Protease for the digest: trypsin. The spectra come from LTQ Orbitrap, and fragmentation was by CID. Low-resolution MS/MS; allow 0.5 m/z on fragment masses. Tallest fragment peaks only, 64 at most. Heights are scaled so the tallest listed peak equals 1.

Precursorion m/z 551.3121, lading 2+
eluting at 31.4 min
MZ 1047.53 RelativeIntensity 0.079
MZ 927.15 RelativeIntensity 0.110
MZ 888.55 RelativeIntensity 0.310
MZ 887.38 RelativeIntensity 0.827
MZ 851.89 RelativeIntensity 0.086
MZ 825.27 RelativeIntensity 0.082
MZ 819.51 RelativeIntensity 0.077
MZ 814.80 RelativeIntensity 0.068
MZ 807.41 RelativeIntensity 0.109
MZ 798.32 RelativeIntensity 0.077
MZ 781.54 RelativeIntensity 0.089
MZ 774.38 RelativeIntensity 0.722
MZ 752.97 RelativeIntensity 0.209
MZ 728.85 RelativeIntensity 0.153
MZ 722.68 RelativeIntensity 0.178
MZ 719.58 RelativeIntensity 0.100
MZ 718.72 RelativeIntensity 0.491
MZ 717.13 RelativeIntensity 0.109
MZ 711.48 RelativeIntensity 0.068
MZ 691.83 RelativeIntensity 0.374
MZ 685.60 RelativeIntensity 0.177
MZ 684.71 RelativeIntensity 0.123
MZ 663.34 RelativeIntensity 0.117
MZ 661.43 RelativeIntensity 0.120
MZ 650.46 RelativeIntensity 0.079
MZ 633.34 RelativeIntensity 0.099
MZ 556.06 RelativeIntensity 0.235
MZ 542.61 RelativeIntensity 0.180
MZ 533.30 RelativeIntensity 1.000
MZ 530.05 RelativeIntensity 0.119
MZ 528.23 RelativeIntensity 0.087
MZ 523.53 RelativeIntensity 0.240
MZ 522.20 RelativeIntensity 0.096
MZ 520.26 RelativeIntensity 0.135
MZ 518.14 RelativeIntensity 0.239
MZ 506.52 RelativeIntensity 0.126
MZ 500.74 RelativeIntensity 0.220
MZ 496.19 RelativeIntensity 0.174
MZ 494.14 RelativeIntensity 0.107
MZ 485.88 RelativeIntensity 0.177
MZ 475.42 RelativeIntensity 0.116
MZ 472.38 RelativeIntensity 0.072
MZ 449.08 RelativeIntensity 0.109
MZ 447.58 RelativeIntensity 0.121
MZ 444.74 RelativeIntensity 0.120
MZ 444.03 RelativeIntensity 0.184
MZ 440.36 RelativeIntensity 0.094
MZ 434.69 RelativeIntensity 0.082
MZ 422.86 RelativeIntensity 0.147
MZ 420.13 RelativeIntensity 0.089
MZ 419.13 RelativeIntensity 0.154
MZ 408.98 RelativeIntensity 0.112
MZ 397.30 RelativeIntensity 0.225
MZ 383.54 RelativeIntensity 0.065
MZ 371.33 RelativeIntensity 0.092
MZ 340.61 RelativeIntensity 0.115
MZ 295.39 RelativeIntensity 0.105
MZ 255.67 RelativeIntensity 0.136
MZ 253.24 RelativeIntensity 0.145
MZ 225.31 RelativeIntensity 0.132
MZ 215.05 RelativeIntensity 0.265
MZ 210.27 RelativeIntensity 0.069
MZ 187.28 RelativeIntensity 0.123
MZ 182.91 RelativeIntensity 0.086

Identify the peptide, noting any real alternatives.
TIILDEIER (0.99)

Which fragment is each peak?
- 215.05: b2
- 500.74: y8^2
- 528.23: y4-18 or a5
- 556.06: b5
- 661.43: y5
- 774.38: y6
- 798.32: b7
- 887.38: y7
- 888.55: y7 13C

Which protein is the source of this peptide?
L-aspartate oxidase (FXB42_07550, A0A5D0WNG4, Acetobacterium wieringae), residues 415 to 423 (other genes whose proteins hold it: 1).

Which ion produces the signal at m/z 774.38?
Assignment for m/z 774.38: y6, i.e. the last 6 residues (LDEIER), charge 1+.

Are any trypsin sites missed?
Missed sites: 0.